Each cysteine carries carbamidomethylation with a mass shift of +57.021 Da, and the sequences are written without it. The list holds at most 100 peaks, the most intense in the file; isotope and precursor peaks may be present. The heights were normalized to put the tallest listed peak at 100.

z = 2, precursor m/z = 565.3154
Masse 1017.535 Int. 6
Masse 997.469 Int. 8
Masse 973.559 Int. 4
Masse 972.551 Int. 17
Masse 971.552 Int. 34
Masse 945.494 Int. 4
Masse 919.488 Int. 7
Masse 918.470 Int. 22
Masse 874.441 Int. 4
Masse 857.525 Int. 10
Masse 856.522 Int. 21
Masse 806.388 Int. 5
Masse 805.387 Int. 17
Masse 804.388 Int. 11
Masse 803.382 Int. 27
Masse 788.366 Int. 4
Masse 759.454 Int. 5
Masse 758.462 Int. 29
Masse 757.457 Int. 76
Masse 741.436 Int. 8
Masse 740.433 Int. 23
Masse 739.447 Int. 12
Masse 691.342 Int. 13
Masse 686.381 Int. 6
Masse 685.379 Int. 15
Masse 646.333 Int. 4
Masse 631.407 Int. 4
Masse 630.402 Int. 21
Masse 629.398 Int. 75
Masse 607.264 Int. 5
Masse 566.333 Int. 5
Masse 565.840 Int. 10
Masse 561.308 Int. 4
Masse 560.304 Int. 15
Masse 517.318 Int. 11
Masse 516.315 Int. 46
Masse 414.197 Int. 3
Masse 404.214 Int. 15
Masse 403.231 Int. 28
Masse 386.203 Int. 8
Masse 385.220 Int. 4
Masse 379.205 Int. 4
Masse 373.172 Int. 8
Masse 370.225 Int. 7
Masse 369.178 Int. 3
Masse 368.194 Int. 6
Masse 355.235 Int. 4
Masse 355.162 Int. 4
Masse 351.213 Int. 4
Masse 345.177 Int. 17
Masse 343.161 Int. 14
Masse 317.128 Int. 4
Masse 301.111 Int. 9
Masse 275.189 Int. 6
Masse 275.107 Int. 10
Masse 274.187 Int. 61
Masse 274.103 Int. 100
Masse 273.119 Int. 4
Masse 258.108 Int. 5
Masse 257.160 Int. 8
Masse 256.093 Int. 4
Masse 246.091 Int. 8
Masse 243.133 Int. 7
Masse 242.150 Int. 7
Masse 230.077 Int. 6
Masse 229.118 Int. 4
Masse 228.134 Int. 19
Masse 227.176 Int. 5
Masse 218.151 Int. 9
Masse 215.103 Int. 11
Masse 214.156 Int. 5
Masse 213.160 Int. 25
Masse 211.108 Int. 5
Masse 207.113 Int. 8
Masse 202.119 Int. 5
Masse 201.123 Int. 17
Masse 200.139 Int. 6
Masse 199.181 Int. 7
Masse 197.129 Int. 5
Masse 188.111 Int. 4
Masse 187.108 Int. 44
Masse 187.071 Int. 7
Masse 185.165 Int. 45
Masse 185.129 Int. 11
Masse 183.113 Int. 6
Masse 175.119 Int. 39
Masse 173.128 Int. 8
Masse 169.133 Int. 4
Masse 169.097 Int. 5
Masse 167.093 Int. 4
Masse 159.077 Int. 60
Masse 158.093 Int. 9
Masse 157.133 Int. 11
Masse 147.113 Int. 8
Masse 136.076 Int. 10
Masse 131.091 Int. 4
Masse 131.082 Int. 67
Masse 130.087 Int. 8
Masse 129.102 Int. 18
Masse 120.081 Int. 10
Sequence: SADVQLIEVR
Assignment confidence: 99%
Mods: none | Molecular formula: C48H84N14O17 | Theoretical neutral mass: 1128.6139 Da | Cleavages seen: 8 of 9 | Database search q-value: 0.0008 | Order not fixed by the main ion series: S1-A2
Identified fragments: 131.08 = a2; 158.09 = y1-NH3; 159.08 = b2; 175.12 = y1; 187.07 = internal-AD; 187.11 = internal-DV-CO; 188.11 = internal-DV-CO isotope; 199.18 = internal-LI-CO; 200.14 = internal-VQ-CO; 201.12 = internal-EV-CO; 211.11 = internal-EV-H2O; 214.16 = internal-QL-CO; 215.10 = internal-DV; 227.18 = internal-LI; 228.13 = internal-VQ; 229.12 = internal-EV; 242.15 = internal-QL; 243.13 = internal-IE; 256.09 = b3-H2O; 257.16 = y2-NH3; 274.10 = b3; 274.19 = y2; 275.11 = b3 isotope; 275.19 = y2 isotope; 343.16 = internal-DVQ; 345.18 = a4; 355.16 = b4-H2O; 355.24 = internal-QLI; 370.23 = y6-H2O 2+; 373.17 = b4; 385.22 = y3-H2O; 386.20 = y3-NH3; 403.23 = y3; 414.20 = internal-ADVQ; 516.32 = y4; 517.32 = y4 isotope; 629.40 = y5; 630.40 = y5 isotope; 631.41 = y5 2nd isotope; 739.45 = y6-H2O; 740.43 = y6-NH3; 741.44 = y6-NH3 isotope; 757.46 = y6; 758.46 = y6 isotope; 856.52 = y7; 857.53 = y7 isotope; 971.55 = y8; 972.55 = y8 isotope; 973.56 = y8 2nd isotope

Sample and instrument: Sample conditions: organism: Clostridium kluyveri-dominated enrichment culture; material: cell pellet; medium: mineral medium. The peptides result from digestion with trypsin. Instrument = Q Exactive; fragmentation = HCD.